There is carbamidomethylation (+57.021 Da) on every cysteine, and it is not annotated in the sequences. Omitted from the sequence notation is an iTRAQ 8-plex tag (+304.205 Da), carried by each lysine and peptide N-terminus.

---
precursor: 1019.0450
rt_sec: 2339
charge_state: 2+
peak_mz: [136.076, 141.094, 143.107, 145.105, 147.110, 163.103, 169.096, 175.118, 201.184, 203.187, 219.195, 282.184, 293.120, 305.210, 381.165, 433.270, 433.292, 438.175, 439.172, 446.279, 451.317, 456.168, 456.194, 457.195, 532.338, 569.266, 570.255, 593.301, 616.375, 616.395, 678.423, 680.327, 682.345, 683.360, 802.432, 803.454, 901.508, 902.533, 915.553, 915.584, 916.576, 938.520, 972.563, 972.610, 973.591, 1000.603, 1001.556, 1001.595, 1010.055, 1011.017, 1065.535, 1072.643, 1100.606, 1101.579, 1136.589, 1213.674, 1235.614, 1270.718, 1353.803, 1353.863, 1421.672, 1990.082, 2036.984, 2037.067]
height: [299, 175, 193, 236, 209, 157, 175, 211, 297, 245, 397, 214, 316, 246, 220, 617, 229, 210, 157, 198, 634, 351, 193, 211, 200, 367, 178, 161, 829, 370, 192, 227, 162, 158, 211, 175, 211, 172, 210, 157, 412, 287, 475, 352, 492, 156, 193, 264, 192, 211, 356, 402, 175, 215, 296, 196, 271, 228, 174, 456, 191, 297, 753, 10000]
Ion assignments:
175.118 y1
305.210 whole tag
433.270 b1
446.279 y4
593.301 b2
616.375 y6
680.327 b3
802.432 y8
901.508 y9
972.563 y10
1065.535 b7
1100.606 y11
1136.589 b8
1213.674 y12
1235.614 b9
1270.718 y13
1421.672 b11
2037.067 parent
Leading candidate: QCSSGLQAVADVAASIR (0.99)
Modifications: only the fixed ones
Chemical formula: C77[13C]7H145N26[15N]O29S
Calculated mass: 2036.0627 Da
Precursor mass error: +6.2 ppm
Cleavages seen: 12 of 16
Observed mass: 2036.075 Da

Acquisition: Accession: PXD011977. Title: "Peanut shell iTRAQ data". Taxonomy: Arachis hypogaea. Recorded for this sample: run type: fraction series; material: shell; extract: high-pH reversed-phase peptide fraction; itraq channels: mixed treatment conditions. The digest was prepared with trypsin. Mass spectrometer used: TripleTOF 5600.